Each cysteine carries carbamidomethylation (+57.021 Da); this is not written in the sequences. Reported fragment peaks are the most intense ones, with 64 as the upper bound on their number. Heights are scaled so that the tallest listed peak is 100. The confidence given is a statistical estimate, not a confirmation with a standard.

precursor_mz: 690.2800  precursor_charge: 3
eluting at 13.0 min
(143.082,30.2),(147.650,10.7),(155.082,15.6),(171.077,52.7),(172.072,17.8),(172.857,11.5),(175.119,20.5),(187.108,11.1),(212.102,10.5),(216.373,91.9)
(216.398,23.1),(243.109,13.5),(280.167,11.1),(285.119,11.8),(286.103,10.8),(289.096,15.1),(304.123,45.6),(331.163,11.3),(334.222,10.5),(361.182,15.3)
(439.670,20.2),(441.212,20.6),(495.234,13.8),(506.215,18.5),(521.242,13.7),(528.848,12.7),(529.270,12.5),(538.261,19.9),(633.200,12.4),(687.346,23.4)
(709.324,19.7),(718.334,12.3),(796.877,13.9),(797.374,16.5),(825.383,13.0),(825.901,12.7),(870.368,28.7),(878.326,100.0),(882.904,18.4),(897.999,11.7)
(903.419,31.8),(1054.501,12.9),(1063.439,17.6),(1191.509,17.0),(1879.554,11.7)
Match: RATAESASECQPCDCNGR - strong
Modifications: only the fixed ones
Theoretical neutral mass: 2067.8157 Da
Mass error: +1.2 ppm
Explained intensity: 26%
Bonds covered: 6 of 17
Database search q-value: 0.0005
Protein's organism: Bos taurus
Observed mass: 2067.818 Da
Marked peaks: 878.33 = y7, 903.42 = b9, 687.35 = b7, 175.12 = y1, 439.67 = y7(2+), 506.22 = y4, 1191.51 = b11, 529.27 = b5

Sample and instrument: The sample under study is from Bos taurus. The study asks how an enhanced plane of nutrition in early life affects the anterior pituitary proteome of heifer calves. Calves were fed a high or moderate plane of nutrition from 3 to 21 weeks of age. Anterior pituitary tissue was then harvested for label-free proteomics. The sample: material: anterior pituitary; time: 21 weeks of age. Proteolysis: trypsin. Instrument used: Q Exactive HF. Fragmentation used: HCD.